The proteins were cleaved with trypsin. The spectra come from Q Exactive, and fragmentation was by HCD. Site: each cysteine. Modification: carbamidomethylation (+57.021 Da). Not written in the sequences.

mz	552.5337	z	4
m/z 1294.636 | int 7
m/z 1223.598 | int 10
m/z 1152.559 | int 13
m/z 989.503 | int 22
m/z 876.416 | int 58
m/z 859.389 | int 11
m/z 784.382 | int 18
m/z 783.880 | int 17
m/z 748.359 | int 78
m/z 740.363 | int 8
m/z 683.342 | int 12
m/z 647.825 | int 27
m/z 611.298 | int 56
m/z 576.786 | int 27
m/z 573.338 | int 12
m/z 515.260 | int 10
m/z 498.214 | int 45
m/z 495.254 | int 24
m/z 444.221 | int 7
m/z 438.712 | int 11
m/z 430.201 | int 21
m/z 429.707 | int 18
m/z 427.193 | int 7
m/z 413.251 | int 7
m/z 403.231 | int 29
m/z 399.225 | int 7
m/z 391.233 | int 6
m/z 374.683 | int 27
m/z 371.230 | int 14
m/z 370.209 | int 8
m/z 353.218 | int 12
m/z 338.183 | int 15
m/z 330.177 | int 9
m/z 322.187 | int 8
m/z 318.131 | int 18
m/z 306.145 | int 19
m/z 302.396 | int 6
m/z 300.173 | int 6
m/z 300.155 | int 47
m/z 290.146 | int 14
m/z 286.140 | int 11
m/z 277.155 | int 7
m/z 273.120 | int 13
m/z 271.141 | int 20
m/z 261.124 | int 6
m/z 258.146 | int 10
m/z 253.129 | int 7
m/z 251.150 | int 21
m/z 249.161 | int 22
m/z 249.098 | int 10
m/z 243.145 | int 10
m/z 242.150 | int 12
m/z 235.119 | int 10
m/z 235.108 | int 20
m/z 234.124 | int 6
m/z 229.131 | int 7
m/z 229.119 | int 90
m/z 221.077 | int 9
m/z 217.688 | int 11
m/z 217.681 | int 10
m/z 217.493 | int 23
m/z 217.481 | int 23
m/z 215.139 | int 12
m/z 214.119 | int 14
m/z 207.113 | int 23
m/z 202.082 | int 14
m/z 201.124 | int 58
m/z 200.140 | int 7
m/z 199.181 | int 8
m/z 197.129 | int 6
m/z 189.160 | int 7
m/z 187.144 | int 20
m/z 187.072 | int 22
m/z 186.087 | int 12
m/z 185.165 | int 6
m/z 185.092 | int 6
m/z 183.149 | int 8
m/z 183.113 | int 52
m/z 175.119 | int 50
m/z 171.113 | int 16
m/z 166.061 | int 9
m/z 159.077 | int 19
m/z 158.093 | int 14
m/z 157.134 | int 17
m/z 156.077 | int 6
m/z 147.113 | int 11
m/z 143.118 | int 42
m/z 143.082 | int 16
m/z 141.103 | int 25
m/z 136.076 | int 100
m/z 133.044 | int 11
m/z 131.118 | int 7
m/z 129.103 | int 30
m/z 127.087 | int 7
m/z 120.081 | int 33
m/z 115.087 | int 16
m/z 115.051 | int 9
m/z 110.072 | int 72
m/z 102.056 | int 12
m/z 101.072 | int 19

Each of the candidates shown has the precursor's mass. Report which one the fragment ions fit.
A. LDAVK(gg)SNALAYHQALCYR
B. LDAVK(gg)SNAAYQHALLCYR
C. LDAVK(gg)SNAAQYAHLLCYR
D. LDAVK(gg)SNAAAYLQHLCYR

Option D, LDAVK(gg)SNAAAYLQHLCYR. Matched b and y ions stand at 12 for A, 14 for B, 14 for C and 21 for D.

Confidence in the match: 0.99
Assignments:
imm. Q: 101.072
imm. H: 110.072
int(AA-CO): 115.087
imm. C(cam): 133.044
imm. Y: 136.076
int(AA): 143.082
int(AV-CO): 143.118
y1-NH3: 158.093
int(DA-CO): 159.077
int(AV): 171.113
y1: 175.119
int(NA): 186.087
int(DA): 187.072
a2: 201.124
int(SN): 202.082
int(AY-CO): 207.113
int(AAA): 214.119
b2: 229.119
int(AY): 235.108
int(LQ): 242.150
int(YL-CO): 249.161
int(HL): 251.150
int(SNA): 273.120
int(YL): 277.155
int(DAV): 286.140
b3: 300.155
int(AAY): 306.145
int(K(gg)S): 330.177
y2: 338.183
a4: 371.230
y5++: 374.683
b4: 399.225
int(AVK(gg)): 413.251
y6-NH3++: 430.201
y6++: 438.712
int(K(gg)SN): 444.221
y7++: 495.254
y3: 498.214
int(K(gg)SNA): 515.260
y8++: 576.786
y4: 611.298
y10++: 647.825
y11++: 683.342
y12++: 740.363
y5: 748.359
y13++: 783.880
y13++ iso1: 784.382
y6-NH3: 859.389
y6: 876.416
y7: 989.503
y8: 1152.559
y9: 1223.598
y10: 1294.636